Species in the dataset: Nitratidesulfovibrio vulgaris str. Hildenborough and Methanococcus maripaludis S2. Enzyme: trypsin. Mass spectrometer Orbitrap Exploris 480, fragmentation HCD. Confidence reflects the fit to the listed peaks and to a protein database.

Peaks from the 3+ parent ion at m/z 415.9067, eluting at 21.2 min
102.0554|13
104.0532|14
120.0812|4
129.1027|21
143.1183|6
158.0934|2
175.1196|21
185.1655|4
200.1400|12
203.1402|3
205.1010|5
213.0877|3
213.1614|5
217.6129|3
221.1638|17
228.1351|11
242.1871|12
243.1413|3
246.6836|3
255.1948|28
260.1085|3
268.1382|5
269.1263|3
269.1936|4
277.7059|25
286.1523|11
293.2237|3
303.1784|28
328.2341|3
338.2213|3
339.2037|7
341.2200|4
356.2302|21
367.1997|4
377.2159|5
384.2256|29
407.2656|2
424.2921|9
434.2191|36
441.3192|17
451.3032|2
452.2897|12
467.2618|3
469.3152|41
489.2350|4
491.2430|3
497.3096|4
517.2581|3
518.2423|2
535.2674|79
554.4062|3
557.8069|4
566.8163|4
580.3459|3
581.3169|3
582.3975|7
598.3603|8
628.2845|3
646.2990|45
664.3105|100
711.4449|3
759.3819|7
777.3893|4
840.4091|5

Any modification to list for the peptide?
Negative.

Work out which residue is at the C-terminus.
R, that is, arginine.

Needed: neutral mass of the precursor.
Take the m/z, subtract 1.00728, multiply what remains by 3, and you get 1244.698 Da.

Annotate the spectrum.
102.0554 E immonium
104.0532 M immonium
158.0934 y(1)-NH3
175.1196 y(1)
200.1400 internal NI-CO
217.6129 y(3)^2
228.1351 internal NI
242.1871 b(2)
260.1085 internal MQ
268.1382 y(4)^2
286.1523 y(2)-NH3
303.1784 y(2)
328.2341 a(3)
338.2213 b(3)-H2O
339.2037 b(3)-NH3
341.2200 internal NII
356.2302 b(3)
434.2191 y(3)
441.3192 a(4)
451.3032 b(4)-H2O
452.2897 b(4)-NH3
469.3152 b(4)
517.2581 y(4)-H2O
518.2423 y(4)-NH3
535.2674 y(4)
554.4062 a(5)
557.8069 y(9)-H2O^2
566.8163 y(9)^2
582.3975 b(5)
646.2990 y(5)-H2O
664.3105 y(5)
711.4449 b(6)
759.3819 y(6)-H2O
777.3893 y(6)

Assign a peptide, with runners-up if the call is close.
LKNIIETMQR, 99%